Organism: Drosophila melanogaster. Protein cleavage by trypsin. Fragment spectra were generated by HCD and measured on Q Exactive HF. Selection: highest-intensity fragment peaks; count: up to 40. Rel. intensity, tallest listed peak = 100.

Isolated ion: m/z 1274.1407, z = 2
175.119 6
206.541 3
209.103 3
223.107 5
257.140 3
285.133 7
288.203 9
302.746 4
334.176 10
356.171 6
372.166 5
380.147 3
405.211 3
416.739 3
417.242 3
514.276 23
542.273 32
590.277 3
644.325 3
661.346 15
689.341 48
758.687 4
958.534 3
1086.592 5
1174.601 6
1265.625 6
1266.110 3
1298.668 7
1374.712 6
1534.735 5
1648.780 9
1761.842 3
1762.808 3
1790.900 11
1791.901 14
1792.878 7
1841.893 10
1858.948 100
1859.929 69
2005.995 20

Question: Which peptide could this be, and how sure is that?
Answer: AVYAHFPINC[Carbamidomethyl]VTSENNTVIEIR
Conf.: 99%

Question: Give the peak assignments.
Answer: [(175.119, "y1"), (288.203, "y2"), (417.242, "y3"), (958.534, "y8"), (1174.601, "y10"), (1374.712, "y12"), (1534.735, "y13"), (1648.780, "y14"), (1858.948, "y16"), (2005.995, "y17"), (334.176, "b3"), (405.211, "b4"), (542.273, "b5"), (689.341, "b6"), (1841.893, "y16-NH3"), (514.276, "a5"), (661.346, "a6"), (1265.625, "precursor-NH3^2"), (209.103, "internal AH"), (257.140, "internal HF-CO"), (285.133, "internal HF"), (356.171, "internal AHF"), (372.166, "internal YAH")]